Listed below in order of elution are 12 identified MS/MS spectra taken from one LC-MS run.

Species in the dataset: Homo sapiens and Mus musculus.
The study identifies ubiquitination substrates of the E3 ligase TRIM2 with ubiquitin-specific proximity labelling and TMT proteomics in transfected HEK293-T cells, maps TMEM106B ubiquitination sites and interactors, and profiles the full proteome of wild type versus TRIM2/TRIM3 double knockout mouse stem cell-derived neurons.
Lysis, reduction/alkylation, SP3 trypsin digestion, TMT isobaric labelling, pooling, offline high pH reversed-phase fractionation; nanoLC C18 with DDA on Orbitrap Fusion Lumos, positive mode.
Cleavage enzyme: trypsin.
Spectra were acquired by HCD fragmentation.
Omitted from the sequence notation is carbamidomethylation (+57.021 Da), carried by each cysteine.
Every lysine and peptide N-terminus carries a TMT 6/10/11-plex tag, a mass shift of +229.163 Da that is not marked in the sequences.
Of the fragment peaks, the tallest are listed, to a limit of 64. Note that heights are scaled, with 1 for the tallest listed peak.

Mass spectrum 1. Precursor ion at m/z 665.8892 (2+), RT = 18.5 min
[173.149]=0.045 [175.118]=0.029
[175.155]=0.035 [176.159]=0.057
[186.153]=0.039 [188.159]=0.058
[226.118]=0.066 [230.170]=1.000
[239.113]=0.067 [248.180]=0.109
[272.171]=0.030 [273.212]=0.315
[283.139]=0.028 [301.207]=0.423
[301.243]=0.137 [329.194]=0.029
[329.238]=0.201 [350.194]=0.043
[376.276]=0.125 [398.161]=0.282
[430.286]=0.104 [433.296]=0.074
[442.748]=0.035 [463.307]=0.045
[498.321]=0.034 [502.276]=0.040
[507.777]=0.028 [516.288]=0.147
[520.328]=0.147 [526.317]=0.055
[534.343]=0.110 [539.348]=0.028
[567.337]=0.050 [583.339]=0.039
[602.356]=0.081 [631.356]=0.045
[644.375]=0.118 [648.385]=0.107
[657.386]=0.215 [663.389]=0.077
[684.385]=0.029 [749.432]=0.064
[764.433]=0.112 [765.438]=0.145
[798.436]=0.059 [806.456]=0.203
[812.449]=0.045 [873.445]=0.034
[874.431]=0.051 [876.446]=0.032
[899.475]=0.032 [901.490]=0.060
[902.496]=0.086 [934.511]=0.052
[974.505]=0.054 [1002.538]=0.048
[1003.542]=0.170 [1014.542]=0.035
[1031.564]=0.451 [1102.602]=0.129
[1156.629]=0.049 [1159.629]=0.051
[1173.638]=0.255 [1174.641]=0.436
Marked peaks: y1 376.276 | y2 433.296 | y3 534.343 | y4 663.389 | y5 764.433 | y6 901.490 | y7 1002.538 | b1 329.238 | b2 430.286 | b3 567.337 | a1 301.243 | a3 539.348 | whole tag 230.170
Possible peptides:
#1 VTHTETGK (prob. 99%)
Error: -1.5 ppm

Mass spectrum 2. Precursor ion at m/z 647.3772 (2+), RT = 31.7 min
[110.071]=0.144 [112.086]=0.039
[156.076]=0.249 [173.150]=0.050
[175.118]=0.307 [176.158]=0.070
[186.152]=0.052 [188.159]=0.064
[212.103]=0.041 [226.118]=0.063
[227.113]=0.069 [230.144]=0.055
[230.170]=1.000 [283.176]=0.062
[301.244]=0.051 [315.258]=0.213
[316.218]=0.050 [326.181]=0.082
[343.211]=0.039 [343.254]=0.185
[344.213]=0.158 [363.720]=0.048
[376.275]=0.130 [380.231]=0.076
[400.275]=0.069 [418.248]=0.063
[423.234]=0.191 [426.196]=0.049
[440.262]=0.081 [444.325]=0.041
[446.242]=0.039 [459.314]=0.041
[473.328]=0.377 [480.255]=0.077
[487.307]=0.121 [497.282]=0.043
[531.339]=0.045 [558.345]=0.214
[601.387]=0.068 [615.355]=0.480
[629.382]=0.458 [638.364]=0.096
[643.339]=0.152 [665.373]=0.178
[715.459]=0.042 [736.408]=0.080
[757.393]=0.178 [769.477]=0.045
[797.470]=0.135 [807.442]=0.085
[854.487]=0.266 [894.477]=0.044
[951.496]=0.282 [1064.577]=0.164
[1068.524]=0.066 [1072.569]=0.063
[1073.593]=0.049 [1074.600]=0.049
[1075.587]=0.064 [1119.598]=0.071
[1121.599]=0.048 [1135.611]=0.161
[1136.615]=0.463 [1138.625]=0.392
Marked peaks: y1 175.118 | y3 343.211 | y4 440.262 | y5 497.282 | y7 665.373 | y8 736.408 | y9 807.442 | y10 894.477 | y11 951.496 | b1 343.254 | b2 400.275 | b3 487.307 | b4 558.345 | b5 629.382 | b7 797.470 | b8 854.487 | y3-NH3 326.181 | y4-NH3 423.234 | y5-NH3 480.255 | a1 315.258 | a3 459.314 | a5 601.387 | a7 769.477 | p-H2O(2+) 638.364 | int(PAG) 226.118 | R-NH3 immonium 112.086 | whole tag 230.170
Possible peptides:
#1 LGSAAPAGPPAR (prob. 99%)
Error: -0.4 ppm

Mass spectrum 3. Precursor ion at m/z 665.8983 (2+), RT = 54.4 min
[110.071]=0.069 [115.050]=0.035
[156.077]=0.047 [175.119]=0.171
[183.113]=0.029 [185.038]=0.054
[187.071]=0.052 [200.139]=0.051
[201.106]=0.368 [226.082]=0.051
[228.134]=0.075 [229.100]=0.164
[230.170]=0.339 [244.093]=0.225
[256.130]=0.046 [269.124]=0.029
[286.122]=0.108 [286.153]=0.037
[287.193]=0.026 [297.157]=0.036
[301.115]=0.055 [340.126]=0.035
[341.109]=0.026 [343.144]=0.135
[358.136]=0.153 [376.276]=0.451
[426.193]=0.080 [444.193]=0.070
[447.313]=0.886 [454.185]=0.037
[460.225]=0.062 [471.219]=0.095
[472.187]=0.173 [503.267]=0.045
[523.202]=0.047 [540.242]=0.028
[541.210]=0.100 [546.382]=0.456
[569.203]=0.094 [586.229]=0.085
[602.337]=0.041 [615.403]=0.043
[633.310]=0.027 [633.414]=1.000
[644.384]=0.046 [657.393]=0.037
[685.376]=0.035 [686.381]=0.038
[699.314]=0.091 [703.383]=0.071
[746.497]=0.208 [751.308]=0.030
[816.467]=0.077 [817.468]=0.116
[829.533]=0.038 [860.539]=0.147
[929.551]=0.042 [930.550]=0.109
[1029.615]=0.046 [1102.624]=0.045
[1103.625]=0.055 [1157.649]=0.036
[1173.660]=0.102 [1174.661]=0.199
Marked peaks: y1 175.119 | b1 287.193 | b3 503.267 | b4 602.337 | b5 703.383 | b6 816.467 | b7 929.551 | y2-NH3 286.153 | b5-H2O 685.376 | whole tag 230.170
Possible peptides:
#1 GSEVTLLVQR (prob. 90%)
Error: +0.1 ppm

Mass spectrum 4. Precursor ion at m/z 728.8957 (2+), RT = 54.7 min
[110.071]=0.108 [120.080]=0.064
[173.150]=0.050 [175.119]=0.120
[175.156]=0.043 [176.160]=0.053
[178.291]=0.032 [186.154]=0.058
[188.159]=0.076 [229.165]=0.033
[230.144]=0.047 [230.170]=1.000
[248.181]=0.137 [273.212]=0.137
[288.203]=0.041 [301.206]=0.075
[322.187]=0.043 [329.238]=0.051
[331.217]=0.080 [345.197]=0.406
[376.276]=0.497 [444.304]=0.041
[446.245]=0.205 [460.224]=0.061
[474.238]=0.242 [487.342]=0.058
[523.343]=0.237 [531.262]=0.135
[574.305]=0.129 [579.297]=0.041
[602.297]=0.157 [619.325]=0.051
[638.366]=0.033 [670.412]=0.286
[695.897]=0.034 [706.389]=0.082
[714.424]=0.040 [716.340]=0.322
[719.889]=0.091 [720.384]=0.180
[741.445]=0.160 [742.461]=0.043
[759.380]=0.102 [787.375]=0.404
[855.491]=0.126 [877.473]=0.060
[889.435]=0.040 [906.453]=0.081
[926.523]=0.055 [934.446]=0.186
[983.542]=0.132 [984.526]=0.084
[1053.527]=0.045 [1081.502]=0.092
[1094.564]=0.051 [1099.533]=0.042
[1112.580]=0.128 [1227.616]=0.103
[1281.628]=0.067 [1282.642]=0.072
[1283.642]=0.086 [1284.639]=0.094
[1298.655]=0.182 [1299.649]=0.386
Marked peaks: y1 376.276 | y2 523.343 | y3 670.412 | y4 741.445 | y5 855.491 | y6 926.523 | y7 983.542 | y8 1112.580 | b1 345.197 | b2 474.238 | b3 531.262 | b4 602.297 | b5 716.340 | b6 787.375 | b7 934.446 | b8 1081.502 | a2 446.245 | a4 574.305 | a6 759.380 | a7 906.453 | p-H2O(2+) 719.889 | p-NH3(2+) 720.384 | F immonium 120.080 | whole tag 230.170
Possible peptides:
#1 DEGANAFFK (prob. 99%)
Error: +0.3 ppm

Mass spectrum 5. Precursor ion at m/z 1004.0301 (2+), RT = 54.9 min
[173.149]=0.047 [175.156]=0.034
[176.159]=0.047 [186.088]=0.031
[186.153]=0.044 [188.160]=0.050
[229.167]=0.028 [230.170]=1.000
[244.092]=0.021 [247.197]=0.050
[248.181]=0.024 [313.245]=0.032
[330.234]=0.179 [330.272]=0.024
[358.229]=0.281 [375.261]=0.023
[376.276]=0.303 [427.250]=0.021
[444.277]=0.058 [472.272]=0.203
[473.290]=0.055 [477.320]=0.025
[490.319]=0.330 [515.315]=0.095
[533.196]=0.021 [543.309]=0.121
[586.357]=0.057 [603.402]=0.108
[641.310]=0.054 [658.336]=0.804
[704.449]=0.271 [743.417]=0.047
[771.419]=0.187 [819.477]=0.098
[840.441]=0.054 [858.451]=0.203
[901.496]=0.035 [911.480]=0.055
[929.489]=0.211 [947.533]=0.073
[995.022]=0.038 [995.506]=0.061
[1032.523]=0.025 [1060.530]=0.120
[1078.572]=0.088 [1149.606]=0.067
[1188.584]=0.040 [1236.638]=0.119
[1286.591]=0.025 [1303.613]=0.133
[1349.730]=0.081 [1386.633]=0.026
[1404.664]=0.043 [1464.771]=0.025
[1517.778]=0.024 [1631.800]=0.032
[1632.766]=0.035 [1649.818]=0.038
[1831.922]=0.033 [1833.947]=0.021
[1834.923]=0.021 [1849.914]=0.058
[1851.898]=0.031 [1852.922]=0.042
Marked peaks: y1 376.276 | y2 490.319 | y3 603.402 | y4 704.449 | y5 819.477 | y6 947.533 | y7 1078.572 | y8 1149.606 | y9 1236.638 | y10 1349.730 | b1 358.229 | b2 472.272 | b3 543.309 | b4 658.336 | b5 771.419 | b6 858.451 | b7 929.489 | b8 1060.530 | b9 1188.584 | b10 1303.613 | b11 1404.664 | b13 1631.800 | y2-NH3 473.290 | y12-H2O 1517.778 | b4-NH3 641.310 | b6-H2O 840.441 | b7-H2O 911.480 | b10-NH3 1286.591 | a1 330.234 | a2 444.277 | a3 515.315 | a7 901.496 | p-H2O(2+) 995.022 | int(NA) 186.088 | int(QD) 244.092 | whole tag 230.170
Possible peptides:
#1 QNADISAMQDTINK (prob. 99%)
Error: -2.6 ppm

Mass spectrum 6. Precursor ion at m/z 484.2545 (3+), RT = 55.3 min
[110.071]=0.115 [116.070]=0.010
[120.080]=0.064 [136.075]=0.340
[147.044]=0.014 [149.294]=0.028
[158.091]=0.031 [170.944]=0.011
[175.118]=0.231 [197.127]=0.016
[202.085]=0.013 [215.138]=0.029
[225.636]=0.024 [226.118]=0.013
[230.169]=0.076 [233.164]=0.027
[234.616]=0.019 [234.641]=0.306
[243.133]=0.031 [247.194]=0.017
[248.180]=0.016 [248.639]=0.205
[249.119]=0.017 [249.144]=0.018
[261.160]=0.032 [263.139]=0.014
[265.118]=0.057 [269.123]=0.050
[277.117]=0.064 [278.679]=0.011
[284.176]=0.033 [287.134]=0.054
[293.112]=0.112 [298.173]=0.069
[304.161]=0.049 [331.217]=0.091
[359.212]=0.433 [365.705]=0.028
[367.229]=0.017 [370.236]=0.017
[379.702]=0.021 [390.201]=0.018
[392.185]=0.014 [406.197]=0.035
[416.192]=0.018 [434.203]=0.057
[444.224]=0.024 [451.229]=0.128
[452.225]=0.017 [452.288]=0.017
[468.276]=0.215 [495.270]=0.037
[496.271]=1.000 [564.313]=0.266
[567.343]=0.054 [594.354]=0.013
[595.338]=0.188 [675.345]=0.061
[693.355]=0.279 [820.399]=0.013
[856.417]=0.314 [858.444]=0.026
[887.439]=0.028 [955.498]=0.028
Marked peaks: y1 175.118 | y2 304.161 | y3 451.229 | y3(2+) 226.118 | y4 564.313 | y5 693.355 | y6 856.417 | b1 359.212 | b2 496.271 | b2(2+) 248.639 | b3 595.338 | b3(2+) 298.173 | b4(2+) 379.702 | b5 887.439 | b5(2+) 444.224 | y1-NH3 158.091 | y2-NH3 287.134 | y3-NH3 434.203 | y5-H2O 675.345 | a1 331.217 | a2 468.276 | a3 567.343 | int(EL-CO) 215.138 | int(LF-CO) 233.164 | int(EL) 243.133 | int(LF) 261.160 | int(VY) 263.139 | int(YE-CO) 265.118 | int(FE) 277.117 | int(YE) 293.112 | int(ELF) 390.201 | int(YEL) 406.197 | H immonium 110.071 | F immonium 120.080 | Y immonium 136.075 | whole tag 230.169
Possible peptides:
#1 EHVYELFER (prob. 99%)
Error: -2.6 ppm

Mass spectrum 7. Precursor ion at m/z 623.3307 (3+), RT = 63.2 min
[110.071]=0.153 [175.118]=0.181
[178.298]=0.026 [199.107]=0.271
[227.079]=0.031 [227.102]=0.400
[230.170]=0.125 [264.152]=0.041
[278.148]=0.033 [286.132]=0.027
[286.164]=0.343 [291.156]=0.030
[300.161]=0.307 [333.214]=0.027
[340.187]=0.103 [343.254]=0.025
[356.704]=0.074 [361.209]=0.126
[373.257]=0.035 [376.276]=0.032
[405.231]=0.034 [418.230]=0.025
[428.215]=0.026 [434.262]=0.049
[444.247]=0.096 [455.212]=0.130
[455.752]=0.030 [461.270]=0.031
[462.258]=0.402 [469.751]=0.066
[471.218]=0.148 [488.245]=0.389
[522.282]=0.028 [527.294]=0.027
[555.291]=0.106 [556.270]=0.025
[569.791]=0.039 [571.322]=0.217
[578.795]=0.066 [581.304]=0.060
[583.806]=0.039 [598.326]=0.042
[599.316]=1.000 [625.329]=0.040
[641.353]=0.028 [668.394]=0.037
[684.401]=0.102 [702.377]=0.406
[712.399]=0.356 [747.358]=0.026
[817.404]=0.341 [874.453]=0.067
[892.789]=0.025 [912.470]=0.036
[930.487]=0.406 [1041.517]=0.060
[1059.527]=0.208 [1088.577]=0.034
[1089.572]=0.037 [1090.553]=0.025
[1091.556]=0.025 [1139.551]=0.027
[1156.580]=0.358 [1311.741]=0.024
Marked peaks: y1 175.118 | y4 488.245 | y6 702.377 | y7 817.404 | y8 930.487 | y9 1059.527 | y10 1156.580 | y10(2+) 578.795 | b1 361.209 | b2 462.258 | b3 599.316 | b3(2+) 300.161 | b4 712.399 | b4(2+) 356.704 | b5(2+) 405.231 | b6(2+) 469.751 | b8(2+) 583.806 | y4-NH3 471.218 | y8-H2O 912.470 | y9-H2O 1041.517 | y10-NH3 1139.551 | y10-H2O(2+) 569.791 | b2-H2O 444.247 | b3-H2O 581.304 | b3-H2O(2+) 291.156 | b9-H2O(2+) 625.329 | a1 333.214 | a2 434.262 | a3 571.322 | a4 684.401 | int(PE-CO) 199.107 | int(PE) 227.102 | int(LPE) 340.187 | int(PELD) 455.212 | H immonium 110.071 | whole tag 230.170
Possible peptides:
#1 MTHLPELDTLPSER (prob. 99%)
Error: -0.5 ppm

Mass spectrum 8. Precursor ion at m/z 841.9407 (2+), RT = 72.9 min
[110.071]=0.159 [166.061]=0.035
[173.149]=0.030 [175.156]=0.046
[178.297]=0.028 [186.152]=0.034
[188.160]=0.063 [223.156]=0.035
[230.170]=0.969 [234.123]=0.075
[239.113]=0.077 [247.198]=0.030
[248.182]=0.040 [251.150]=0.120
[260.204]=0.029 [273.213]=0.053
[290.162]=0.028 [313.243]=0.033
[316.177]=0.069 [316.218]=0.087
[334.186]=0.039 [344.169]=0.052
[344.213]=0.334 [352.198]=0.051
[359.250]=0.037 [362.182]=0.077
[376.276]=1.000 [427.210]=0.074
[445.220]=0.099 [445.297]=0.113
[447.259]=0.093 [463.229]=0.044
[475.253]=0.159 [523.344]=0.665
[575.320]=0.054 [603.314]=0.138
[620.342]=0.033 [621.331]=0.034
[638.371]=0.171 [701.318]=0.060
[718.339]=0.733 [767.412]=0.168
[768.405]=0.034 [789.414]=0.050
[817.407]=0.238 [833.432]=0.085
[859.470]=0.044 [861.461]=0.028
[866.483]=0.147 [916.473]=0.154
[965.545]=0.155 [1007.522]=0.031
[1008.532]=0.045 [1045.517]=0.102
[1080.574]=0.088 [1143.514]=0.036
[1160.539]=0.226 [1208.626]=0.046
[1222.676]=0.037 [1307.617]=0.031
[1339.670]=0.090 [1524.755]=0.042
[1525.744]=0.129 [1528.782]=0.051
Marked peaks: y1 376.276 | y2 523.344 | y3 638.371 | y4 767.412 | y5 866.483 | y6 965.545 | y7 1080.574 | y8 1208.626 | y9 1339.670 | b1 344.213 | b2 475.253 | b3 603.314 | b4 718.339 | b5 817.407 | b6 916.473 | b7 1045.517 | b8 1160.539 | b9 1307.617 | y1-NH3 359.250 | b4-NH3 701.318 | b8-NH3 1143.514 | a1 316.218 | a2 447.259 | a3 575.320 | a5 789.414 | p-NH3(2+) 833.432 | whole tag 230.170
Possible peptides:
#1 NMQDVVEDFK (prob. 99%)
Error: -4.9 ppm

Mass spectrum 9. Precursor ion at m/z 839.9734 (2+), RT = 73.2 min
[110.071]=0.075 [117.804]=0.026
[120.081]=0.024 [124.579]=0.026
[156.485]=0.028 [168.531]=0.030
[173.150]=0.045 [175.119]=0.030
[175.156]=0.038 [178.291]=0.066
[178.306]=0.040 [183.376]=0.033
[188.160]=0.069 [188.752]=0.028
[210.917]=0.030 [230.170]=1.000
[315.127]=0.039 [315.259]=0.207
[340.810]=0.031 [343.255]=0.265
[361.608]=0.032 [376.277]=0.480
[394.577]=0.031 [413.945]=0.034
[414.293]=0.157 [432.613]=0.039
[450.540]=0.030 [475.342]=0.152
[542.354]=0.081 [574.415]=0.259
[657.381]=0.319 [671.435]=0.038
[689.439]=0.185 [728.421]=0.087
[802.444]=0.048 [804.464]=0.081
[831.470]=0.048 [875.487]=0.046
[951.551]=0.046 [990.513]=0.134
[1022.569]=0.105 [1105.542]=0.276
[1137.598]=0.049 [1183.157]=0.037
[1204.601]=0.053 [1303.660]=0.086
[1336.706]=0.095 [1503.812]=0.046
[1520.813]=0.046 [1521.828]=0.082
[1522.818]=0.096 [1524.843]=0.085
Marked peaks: y1 376.277 | y2 475.342 | y3 574.415 | y4 689.439 | y5 804.464 | y6 951.551 | y7 1022.569 | y8 1137.598 | y10 1336.706 | b1 343.255 | b2 414.293 | b3 542.354 | b4 657.381 | b5 728.421 | b6 875.487 | b7 990.513 | b8 1105.542 | b9 1204.601 | b10 1303.660 | y4-H2O 671.435 | a1 315.259 | p-NH3(2+) 831.470 | F immonium 120.081 | whole tag 230.170
Possible peptides:
#1 IAQDAFDDVVK (prob. 99%)
Error: -1.2 ppm

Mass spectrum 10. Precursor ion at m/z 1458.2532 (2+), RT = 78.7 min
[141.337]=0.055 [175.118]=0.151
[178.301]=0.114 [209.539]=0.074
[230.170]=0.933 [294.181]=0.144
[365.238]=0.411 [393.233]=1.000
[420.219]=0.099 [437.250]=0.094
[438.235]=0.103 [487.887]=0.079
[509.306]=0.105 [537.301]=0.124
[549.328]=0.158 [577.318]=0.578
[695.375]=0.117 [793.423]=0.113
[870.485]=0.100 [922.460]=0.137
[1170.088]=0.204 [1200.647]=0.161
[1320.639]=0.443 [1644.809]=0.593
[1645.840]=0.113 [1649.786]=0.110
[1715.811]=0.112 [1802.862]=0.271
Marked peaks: y1 175.118 | y3 437.250 | y6 793.423 | y7 922.460 | y11 1320.639 | y14 1644.809 | y16 1802.862 | y22(2+) 1170.088 | b1 393.233 | b3 577.318 | b6 870.485 | b10 1200.647 | y3-NH3 420.219 | a1 365.238 | a3 549.328 | int(PPV) 294.181 | int(PPVGS) 438.235 | int(PPVGSV) 537.301 | whole tag 230.170
Possible peptides:
#1 YPSPPVGSVSAPNLPTAEENLEYVR (prob. 90%)
Error: +0.1 ppm

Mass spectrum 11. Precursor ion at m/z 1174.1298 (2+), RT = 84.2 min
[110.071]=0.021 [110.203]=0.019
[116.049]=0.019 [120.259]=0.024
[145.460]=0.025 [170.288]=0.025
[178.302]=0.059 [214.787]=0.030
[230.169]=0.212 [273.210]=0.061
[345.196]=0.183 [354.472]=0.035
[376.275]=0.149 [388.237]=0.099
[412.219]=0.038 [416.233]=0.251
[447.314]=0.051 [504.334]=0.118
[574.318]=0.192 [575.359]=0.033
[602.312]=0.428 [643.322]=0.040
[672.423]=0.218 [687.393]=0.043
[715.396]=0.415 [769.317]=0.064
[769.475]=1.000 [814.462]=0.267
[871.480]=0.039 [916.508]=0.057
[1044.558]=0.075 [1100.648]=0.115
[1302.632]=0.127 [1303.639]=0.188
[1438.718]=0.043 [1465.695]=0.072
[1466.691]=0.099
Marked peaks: y1 376.275 | y2 447.314 | y3 504.334 | y5 672.423 | y6 769.475 | b1 345.196 | b2 416.233 | b3 602.312 | b4 715.396 | b5 814.462 | b7 1044.558 | b9 1302.632 | b10 1465.695 | a2 388.237 | a3 574.318 | whole tag 230.169 | b9 M+1 1303.639 | b10 M+1 1466.691
Possible peptides:
#1 DAWLVTEEEYIPPAGAK (prob. 99%)
Error: -2.7 ppm

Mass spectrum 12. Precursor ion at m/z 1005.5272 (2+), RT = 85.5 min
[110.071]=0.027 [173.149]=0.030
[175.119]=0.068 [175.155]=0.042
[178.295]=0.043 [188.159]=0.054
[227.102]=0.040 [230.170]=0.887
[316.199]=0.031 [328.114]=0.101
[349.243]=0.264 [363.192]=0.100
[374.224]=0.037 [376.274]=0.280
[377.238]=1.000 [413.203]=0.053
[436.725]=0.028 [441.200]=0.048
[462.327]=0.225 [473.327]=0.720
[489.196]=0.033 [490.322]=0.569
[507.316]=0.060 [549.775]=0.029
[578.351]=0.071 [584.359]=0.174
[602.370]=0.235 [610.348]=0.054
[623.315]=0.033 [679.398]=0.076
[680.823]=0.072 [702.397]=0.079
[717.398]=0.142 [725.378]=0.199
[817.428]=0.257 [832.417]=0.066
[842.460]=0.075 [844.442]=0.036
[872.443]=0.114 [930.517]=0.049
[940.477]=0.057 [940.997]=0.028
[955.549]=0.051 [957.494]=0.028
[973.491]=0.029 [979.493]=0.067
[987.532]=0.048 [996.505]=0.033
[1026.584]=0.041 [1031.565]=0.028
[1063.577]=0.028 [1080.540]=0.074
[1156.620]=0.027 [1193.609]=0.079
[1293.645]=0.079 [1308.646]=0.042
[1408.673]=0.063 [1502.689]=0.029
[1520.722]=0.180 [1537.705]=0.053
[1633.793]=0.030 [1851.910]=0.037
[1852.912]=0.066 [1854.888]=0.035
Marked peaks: y1 376.274 | y2 473.327 | y3 602.370 | y4 717.398 | y5 832.417 | y6 979.493 | y7 1080.540 | y8 1193.609 | y9 1308.646 | y11 1520.722 | y12 1633.793 | b1 377.238 | b2 490.322 | b4 702.397 | b5 817.428 | b6 930.517 | b7 1031.565 | b9 1293.645 | b10 1408.673 | b11 1537.705 | y3-H2O 584.359 | a1 349.243 | a2 462.327 | p-H2O(2+) 996.505 | int(EP) 227.102 | int(PDD) 328.114 | int(IPDD) 441.200 | whole tag 230.170
Possible peptides:
#1 FIPDDITFDDEPK (prob. 99%)
Error: -0.0 ppm
Probable co-eluting peptide: GSVHDFPEFDANQDAEALYTAMK (3+), giving b2 374.224 | y2 507.316 | y3 578.351 | b4 610.348 | y4 679.398 | b5 725.378 | y5 842.460 | b6 872.443 | y6 955.549 | y7 1026.584